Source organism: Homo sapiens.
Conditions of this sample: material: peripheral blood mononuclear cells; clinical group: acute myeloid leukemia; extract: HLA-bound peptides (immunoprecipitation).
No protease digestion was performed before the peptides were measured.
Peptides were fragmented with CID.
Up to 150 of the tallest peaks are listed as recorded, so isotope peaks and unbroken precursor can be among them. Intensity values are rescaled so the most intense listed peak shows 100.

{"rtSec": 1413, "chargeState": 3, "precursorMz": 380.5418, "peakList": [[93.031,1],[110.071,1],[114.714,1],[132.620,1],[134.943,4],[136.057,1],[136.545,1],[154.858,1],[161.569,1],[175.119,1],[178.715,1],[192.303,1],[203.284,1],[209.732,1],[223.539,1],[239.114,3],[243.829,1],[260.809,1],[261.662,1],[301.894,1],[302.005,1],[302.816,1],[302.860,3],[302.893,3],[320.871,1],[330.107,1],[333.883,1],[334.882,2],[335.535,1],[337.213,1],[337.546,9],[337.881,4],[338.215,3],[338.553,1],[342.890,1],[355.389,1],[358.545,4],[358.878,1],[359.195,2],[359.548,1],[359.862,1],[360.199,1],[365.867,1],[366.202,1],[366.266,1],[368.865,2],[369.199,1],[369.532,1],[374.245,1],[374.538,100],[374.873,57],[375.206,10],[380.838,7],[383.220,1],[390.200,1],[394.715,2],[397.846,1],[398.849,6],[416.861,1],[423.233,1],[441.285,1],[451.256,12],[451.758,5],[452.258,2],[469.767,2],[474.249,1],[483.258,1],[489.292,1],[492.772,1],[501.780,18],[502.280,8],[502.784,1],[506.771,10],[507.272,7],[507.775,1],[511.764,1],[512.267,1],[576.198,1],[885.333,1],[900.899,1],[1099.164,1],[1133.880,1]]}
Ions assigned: 175.119 = y1, 489.292 = y4, 359.195 = y6 2+, 394.715 = y7 2+, 451.256 = y8 2+, 501.780 = y9 2+, 239.114 = b2, 423.233 = b4, 483.258 = b9 2+, 492.772 = y9-H2O 2+, 474.249 = b9-H2O 2+, 374.538 = p-H2O 3+, 110.071 = imm. H, 374.873 = p-H2O 3+ isotope, 375.206 = p-H2O 3+ 2nd isotope, 451.758 = y8 2+ isotope, 452.258 = y8 2+ 2nd isotope, 502.280 = y9 2+ isotope, 502.784 = y9 2+ 2nd isotope
Possible peptides:
* HTIAPMGTRR [confident, 99%]
Mods: none | Calculated mass: 1138.6029 Da | Matched intensity: 68% | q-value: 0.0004 | Source protein: Kelch-like protein 20 (KLHL20, Q9Y2M5) | Location: 488-497 | Organism: Homo sapiens | Neutral mass: 1138.604 Da | Residues the ladder does not order: P5-M6, G7-R9